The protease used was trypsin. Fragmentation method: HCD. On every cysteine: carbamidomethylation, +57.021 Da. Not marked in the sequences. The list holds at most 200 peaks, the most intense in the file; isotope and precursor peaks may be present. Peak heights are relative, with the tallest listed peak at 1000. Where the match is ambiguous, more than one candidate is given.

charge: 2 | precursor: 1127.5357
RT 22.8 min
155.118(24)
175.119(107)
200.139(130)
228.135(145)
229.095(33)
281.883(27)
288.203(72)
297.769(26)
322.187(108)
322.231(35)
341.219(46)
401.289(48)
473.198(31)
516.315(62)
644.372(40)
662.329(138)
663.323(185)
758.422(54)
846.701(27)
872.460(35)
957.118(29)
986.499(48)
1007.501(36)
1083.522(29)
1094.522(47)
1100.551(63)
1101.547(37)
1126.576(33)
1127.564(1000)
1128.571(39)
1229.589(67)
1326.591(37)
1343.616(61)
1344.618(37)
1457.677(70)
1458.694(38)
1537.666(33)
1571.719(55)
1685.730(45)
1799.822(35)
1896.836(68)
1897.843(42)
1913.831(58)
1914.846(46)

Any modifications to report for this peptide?
No, there is none to report.

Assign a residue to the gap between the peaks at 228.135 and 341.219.
Gap of 113.084 observed, consistent with residue mass 113.084 for leucine or isoleucine (L/I).

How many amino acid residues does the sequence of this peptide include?
Residues: 19.

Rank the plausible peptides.
NIINNNNNNENNNNQDIIR (99%)

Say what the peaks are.
175.119 -> y1 | 288.203 -> y2 | 401.289 -> y3 | 516.315 -> y4 | 644.372 -> y5 | 758.422 -> y6 | 872.460 -> y7 | 986.499 -> y8 | 1100.551 -> y9 | 1229.589 -> y10 | 1343.616 -> y11 | 1457.677 -> y12 | 1571.719 -> y13 | 1799.822 -> y15 | 1913.831 -> y16 | 228.135 -> b2 | 341.219 -> b3 | 1083.522 -> y9-NH3 | 1326.591 -> y11-NH3 | 663.323 -> y11-H2O++ | 1896.836 -> y16-NH3 | 200.139 -> a2 | 229.095 -> internal-NN | 1101.547 -> y9 iso1 | 1344.618 -> y11 iso1 | 1897.843 -> y16-NH3 iso1 | 1914.846 -> y16 iso1

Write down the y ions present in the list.
y1, y2, y3, y4, y5, y6, y7, y8, y9, y10, y11, y12, y13, y15 and y16.

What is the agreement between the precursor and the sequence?
Expected m/z 1127.5314; deviation +3.8 ppm.

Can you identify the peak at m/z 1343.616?
m/z 1343.616 is assigned as y11, that is, the last 11 residues (NENNNNQDIIR), charge 1+.

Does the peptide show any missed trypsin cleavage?
None present.